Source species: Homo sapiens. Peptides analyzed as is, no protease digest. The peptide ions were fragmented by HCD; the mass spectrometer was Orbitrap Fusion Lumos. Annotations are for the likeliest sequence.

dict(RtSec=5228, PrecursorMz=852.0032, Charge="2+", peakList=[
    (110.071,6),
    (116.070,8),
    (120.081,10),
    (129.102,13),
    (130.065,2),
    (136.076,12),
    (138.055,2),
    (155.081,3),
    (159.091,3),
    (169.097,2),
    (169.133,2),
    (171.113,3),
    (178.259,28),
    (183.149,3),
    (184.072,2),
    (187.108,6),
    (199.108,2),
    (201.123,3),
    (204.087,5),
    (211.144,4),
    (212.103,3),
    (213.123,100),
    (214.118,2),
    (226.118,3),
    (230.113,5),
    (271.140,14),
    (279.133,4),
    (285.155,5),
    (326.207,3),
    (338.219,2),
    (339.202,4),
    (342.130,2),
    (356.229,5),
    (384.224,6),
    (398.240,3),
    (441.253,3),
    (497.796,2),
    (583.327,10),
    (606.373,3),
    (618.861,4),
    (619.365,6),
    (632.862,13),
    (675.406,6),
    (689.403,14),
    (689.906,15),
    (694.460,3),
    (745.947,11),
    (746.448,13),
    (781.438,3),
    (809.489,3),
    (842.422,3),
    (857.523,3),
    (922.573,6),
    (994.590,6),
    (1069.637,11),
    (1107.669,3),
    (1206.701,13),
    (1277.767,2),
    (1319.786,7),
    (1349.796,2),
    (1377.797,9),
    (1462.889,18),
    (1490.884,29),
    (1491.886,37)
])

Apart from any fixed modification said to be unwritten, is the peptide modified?
Nope.

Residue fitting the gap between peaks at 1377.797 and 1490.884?
Gap of 113.087 observed, consistent with residue mass 113.084 for leucine or isoleucine (L/I).

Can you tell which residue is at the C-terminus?
Proline, written P.

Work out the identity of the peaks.
116.070,y1
213.123,y2
326.207,y3
694.460,y6
809.489,y7
922.573,y8
1069.637,y9
1206.701,y10
1319.786,y11
214.118,b2
271.140,b3
384.224,b4
781.438,b7
583.327,b10^2
632.862,b11^2
1377.797,b12
689.403,b12^2
1490.884,b13
745.947,b13^2
356.229,a4
1349.796,a12
1462.889,a13
171.113,int GI
183.149,int LP-CO
211.144,int LP
285.155,int NGI
398.240,int NGIL
110.071,imm H
120.081,imm F
689.906,b12^2 M+1
746.448,b13^2 M+1
1491.886,b13 M+1

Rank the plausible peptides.
VNGILHFIDRVLLPP - 0.99

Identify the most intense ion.
You are looking at y2 at m/z 213.123, which corresponds to the last 2 residues (PP), charge 1+.